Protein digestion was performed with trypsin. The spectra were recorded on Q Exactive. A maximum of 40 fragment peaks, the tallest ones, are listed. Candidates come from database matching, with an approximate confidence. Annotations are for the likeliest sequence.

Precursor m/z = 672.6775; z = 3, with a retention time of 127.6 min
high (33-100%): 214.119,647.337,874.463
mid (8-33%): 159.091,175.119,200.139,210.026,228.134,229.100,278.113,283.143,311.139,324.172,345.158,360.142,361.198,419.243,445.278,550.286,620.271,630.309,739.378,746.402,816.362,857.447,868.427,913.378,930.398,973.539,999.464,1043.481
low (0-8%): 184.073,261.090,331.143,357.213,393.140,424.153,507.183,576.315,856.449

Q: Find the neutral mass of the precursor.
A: Mass (neutral) 2015.011 Da, computed as (m/z − 1.00728) × 3.

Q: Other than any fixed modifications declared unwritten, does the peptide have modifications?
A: No reportable modification.

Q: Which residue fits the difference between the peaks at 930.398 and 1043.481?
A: Subtraction gives 113.083, which matches the residue mass of leucine or isoleucine (L/I) (113.084).

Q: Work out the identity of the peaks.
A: 175.12 [y1+ +R] | 419.24 [y3+ +ML] | 550.29 [y4+ +M] | 647.34 [y5+ +P] | 324.17 [y5++] | 746.40 [y6+ +V] | 874.46 [y7+ +Q] | 973.54 [y8+ +V] | 739.38 [y12++] | 311.14 [b2+ +FY] | 816.36 [b6+] | 930.40 [b7+ +N] | 1043.48 [b8+ +I] | 630.31 [y5-NH3+] | 913.38 [b7-NH3+] | 283.14 [a2+] | 200.14 [NI-CO internal] | 228.13 [NI internal] | 229.10 [PM internal] | 278.11 [NY internal] | 360.14 [PMM internal] | 393.14 [DNY internal] | 507.18 [DNYN internal]

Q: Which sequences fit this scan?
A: FYIDNYNIVQVPMMLR [99%]

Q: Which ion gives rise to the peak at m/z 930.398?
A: Peak at m/z 930.398, assigned b7+: the first 7 residues (FYIDNYN), charge 1+.

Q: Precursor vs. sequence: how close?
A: Using the theoretical m/z of 672.6742, one obtains an error of +4.9 ppm.

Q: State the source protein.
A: Protein Z-dependent protease inhibitor isoform X1 (LOC106596263, A0A1S3QUH2), residues 215 to 230.

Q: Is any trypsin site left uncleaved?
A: The peptide contains none.